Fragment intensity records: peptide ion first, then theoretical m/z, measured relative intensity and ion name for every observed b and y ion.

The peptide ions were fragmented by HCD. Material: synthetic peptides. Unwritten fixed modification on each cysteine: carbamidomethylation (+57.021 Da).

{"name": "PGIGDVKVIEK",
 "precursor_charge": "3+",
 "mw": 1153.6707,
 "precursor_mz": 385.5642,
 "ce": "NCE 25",
 "peakList": {"147.113": [12, "y1"], "155.081": [11, "b2"], "244.658": [2, "y4^2"], "268.166": [5, "b3"], "276.155": [8, "y2"], "308.705": [9, "y5^2"], "325.187": [5, "b4"], "334.192": [1, "b7^2"], "358.239": [100, "y6^2"], "383.727": [5, "b8^2"], "389.239": [12, "y3"], "415.753": [1, "y7^2"], "440.214": [61, "b5"], "444.263": [9, "y8^2"], "488.308": [33, "y4"], "500.806": [7, "y9^2"], "504.790": [2, "b10^2"], "529.316": [31, "y10^2"], "539.282": [4, "b6"], "616.403": [10, "y5"], "667.377": [3, "b7"], "715.471": [1, "y6"], "766.446": [1, "b8"], "830.498": [1, "y7"], "879.530": [1, "b9"], "887.520": [5, "y8"]}}

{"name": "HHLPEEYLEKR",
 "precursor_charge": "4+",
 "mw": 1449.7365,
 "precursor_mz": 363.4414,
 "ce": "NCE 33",
 "peakList": {"138.066": [6, "b2^2"], "152.111": [1, "y2^2"], "175.119": [35, "y1"], "194.608": [1, "b3^2"], "216.632": [1, "y3^2"], "243.135": [4, "b4^2"], "273.174": [3, "y4^2"], "275.125": [100, "b2"], "303.214": [45, "y2"], "307.656": [5, "b5^2"], "354.706": [8, "y5^2"], "355.185": [6, "y8^3"], "372.177": [5, "b6^2"], "388.209": [25, "b3"], "419.227": [2, "y6^2"], "432.257": [41, "y3"], "453.709": [1, "b7^2"], "483.748": [4, "y7^2"], "532.275": [6, "y8^2"], "545.341": [24, "y4"], "614.305": [4, "b5"], "708.404": [19, "y5"], "743.347": [7, "b6"], "837.446": [17, "y6"], "906.410": [1, "b7"], "966.489": [15, "y7"]}}

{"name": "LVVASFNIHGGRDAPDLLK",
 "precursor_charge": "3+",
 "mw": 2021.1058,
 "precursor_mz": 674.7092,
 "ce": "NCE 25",
 "peakList": {"147.113": [5, "y1"], "213.160": [28, "b2"], "260.197": [2, "y2"], "312.228": [9, "b3"], "373.281": [2, "y3"], "383.265": [2, "b4"], "521.288": [2, "y10^2"], "585.361": [1, "y5"], "589.817": [3, "y11^2"], "646.359": [2, "y12^2"], "703.381": [7, "y13^2"], "776.915": [12, "y14^2"], "820.431": [35, "y15^2"], "825.423": [3, "b16^2"], "855.950": [53, "y16^2"], "905.484": [100, "y17^2"], "981.552": [2, "b9"], "1178.628": [2, "y11"]}}

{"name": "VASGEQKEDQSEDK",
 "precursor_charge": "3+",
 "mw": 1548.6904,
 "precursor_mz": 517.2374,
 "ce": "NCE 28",
 "peakList": {"147.113": [3, "y1"], "171.113": [16, "b2"], "258.145": [1, "b3"], "262.140": [5, "y2"], "391.182": [1, "y3"], "478.214": [4, "y4"], "553.752": [3, "y9^2"], "606.273": [3, "y5"], "618.273": [1, "y10^2"], "646.784": [10, "y11^2"], "690.300": [100, "y12^2"], "721.300": [2, "y6"], "725.818": [48, "y13^2"], "850.342": [4, "y7"], "978.437": [2, "y8"]}}

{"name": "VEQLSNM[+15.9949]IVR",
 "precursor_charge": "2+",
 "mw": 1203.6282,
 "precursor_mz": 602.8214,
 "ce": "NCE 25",
 "peakList": {"175.119": [28, "y1"], "229.118": [51, "b2"], "274.187": [16, "y2"], "324.679": [1, "y5^2"], "357.177": [67, "b3"], "368.195": [6, "y6^2"], "387.271": [10, "y3"], "424.737": [4, "y7^2"], "470.261": [15, "b4"], "488.766": [50, "y8^2"], "534.307": [8, "y4"], "553.287": [11, "y9^2"], "557.293": [4, "b5"], "648.350": [25, "y5"], "735.382": [100, "y6"], "818.371": [2, "b7"], "848.466": [65, "y7"], "931.455": [3, "b8"], "976.524": [54, "y8"], "1030.524": [4, "b9"], "1105.567": [5, "y9"]}}

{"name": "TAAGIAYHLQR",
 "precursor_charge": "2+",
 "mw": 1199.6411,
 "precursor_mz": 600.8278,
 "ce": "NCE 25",
 "peakList": {"173.092": [30, "b2"], "175.119": [10, "y1"], "244.129": [11, "b3"], "301.151": [31, "b4"], "303.178": [11, "y2"], "358.696": [2, "y5^2"], "394.214": [6, "y6^2"], "414.235": [20, "b5"], "416.262": [11, "y3"], "450.756": [7, "y7^2"], "479.267": [32, "y8^2"], "485.272": [10, "b6"], "514.785": [90, "y9^2"], "550.304": [17, "y10^2"], "553.320": [29, "y4"], "648.335": [3, "b7"], "716.384": [47, "y5"], "785.394": [6, "b8"], "787.421": [100, "y6"], "898.478": [7, "b9"], "900.505": [12, "y7"], "957.526": [29, "y8"], "1026.537": [5, "b10"], "1028.564": [29, "y9"], "1099.601": [1, "y10"]}}